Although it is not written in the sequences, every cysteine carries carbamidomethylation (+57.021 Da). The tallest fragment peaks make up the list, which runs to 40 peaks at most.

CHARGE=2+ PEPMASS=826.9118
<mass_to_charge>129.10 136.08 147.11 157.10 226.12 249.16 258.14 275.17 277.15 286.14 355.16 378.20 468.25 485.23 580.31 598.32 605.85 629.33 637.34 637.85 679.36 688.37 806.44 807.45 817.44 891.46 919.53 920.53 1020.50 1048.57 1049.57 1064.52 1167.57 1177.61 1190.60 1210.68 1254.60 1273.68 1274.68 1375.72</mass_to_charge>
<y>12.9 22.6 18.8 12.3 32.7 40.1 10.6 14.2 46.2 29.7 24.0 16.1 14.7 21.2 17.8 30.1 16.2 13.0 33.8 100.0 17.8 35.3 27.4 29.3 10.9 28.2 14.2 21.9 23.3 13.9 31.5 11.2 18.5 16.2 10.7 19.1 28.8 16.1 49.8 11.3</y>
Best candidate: VGELSFEGLELM[Oxidation]NAK 99%
Modifications: oxidation on M12
Elemental formula: C72H117N17O25S
Calculated monoisotopic mass: 1651.8127 Da
Share of listed intensity explained: 22%
Bond coverage: 7 of 14
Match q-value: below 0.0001
From protein: Large ribosomal subunit protein bL25 (rplY, A0A414LI98)
Protein positions: 160-174
Species: Bacteroides intestinalis
Precursor neutral mass: 1651.809 Da
Order not shown by the fragments: V1-G2, G8-A14
Fragment assignments: 129.10 a2, 147.11 y1, 157.10 b2, 258.14 a3, 286.14 b3, 468.25 b5-H2O, 891.46 y8, 1020.50 y9, 1167.57 y10, 1190.60 y11-CH4SO, 1254.60 y11
Probably mixed in: LYTPQEISAM[Oxidation]ILQK, charge 2, m/z 825.94; its peaks: 275.17 y2, 277.15 b2, 378.20 b3, 806.44 y7, 919.53 y8, 1048.57 y9, 1273.68 y11

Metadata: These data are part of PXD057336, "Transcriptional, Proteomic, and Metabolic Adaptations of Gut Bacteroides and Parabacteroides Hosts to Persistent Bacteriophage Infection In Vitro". The protein sample was treated with trypsin for digestion. The fragmentation method was HCD, and the measurements were made on Orbitrap Exploris 480.